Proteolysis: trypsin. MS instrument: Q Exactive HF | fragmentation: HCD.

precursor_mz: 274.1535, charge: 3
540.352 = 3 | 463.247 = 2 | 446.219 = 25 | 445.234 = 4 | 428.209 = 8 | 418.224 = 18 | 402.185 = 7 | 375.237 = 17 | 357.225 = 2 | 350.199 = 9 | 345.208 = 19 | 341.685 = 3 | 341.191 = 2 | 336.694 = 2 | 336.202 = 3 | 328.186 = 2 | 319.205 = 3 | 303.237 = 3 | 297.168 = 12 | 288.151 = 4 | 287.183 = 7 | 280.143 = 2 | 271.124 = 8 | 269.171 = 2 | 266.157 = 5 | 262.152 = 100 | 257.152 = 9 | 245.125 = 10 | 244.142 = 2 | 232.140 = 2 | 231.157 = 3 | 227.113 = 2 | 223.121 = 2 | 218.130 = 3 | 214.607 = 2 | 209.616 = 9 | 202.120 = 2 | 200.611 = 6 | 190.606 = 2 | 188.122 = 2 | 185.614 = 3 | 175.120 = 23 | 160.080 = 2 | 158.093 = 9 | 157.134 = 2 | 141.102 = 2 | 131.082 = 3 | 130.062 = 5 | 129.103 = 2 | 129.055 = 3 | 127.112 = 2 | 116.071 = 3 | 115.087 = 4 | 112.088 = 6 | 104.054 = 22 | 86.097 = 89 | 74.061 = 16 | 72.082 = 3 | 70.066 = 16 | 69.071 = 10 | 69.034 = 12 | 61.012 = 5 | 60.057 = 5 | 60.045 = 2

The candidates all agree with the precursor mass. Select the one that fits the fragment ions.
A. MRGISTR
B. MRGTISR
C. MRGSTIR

(B)
b and y ions matched in the spectrum: 3 for A, 7 for B and 3 for C.

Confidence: near certain, 99%
Assignments: y1+ (175.120); y2+ (262.152); y3+ (375.237); y3++ (188.122); y6++ (345.208); b2+ (288.151); b4+ (446.219); y1-NH3+ (158.093); y2-H2O+ (244.142); y2-NH3+ (245.125); y3-H2O+ (357.225); y6-H2O++ (336.202); y6-NH3++ (336.694); b2-NH3+ (271.124); b4-H2O+ (428.209); b4-H2O++ (214.607); a4+ (418.224); immonium S (60.045); immonium T (74.061); immonium L/I (86.097); immonium M (104.054); immonium R-NH3 (112.088)